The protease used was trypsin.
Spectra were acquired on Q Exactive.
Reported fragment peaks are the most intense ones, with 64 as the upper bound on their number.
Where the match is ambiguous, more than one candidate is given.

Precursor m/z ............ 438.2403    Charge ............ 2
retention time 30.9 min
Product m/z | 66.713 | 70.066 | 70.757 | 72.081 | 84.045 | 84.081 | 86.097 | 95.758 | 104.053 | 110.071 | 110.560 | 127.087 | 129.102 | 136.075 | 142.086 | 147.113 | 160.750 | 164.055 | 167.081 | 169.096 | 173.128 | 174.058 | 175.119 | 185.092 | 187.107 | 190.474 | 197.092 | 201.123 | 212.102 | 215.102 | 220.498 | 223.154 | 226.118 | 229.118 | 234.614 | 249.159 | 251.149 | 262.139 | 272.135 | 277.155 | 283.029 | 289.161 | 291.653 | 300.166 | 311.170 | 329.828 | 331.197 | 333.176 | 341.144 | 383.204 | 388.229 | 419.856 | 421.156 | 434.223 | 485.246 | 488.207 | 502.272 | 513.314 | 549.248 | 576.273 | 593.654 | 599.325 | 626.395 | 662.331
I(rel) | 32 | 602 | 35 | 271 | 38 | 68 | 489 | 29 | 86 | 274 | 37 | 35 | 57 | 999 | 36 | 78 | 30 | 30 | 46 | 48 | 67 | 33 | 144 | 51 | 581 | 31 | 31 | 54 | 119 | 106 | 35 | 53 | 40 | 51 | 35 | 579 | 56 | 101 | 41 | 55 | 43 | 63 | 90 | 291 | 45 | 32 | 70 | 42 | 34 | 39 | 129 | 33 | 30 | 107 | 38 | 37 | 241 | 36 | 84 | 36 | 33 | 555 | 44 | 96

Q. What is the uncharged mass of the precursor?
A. 874.466 Da, i.e. (m/z − 1.00728) × 2.

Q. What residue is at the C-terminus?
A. Arginine, symbol R.

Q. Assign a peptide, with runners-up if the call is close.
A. YLPNVNR, probability 98%

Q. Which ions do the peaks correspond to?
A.
imm. Y: 136.075
imm. P: 70.066
a2: 249.159
y5: 599.325
imm. L/I: 86.097
y5++: 300.166
imm. V: 72.081
y4: 502.272
y1: 175.119
y3: 388.229
PN internal: 212.102
y5-NH3++: 291.653
y2: 289.161
b2: 277.155
PNV internal: 311.170
y2-NH3: 272.135
y4-NH3: 485.246

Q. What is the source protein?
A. Fibrinogen gamma chain (FGG, A0A671YIN0), residues 56 to 62.

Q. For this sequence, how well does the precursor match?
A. The theoretical value, m/z 438.2403, yields a relative error of -0.1 ppm.